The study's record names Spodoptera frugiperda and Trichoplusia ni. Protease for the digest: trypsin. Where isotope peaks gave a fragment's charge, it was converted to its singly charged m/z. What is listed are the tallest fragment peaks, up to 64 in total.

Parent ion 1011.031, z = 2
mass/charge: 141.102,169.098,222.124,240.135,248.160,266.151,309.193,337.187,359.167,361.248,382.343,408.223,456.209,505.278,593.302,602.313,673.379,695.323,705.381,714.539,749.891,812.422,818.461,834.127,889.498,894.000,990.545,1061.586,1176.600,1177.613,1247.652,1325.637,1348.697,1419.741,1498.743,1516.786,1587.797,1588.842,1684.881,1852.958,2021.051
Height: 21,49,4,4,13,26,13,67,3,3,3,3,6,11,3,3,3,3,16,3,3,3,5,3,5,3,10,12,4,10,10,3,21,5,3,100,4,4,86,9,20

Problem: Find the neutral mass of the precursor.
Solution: Applying (m/z − 1.00728) × 2 yields 2020.047 Da.

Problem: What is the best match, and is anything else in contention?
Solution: {"PAPAPAPATADATALSQEITK": 0.99}

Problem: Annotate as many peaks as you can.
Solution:
141.102 → a2
169.098 → b2
240.135 → int(APA)
248.160 → y2
266.151 → b3
309.193 → a4
337.187 → b4
361.248 → y3
456.209 → int(PATAD)
505.278 → b6
673.379 → b8
705.381 → y6
749.891 → y15-18^2+
818.461 → y7
889.498 → y8
990.545 → y9
1061.586 → y10
1176.600 → y11
1247.652 → y12
1348.697 → y13
1419.741 → y14
1516.786 → y15
1684.881 → y17
1852.958 → y19
2021.051 → precursor

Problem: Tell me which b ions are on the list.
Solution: b2, b3, b4, b6 and b8.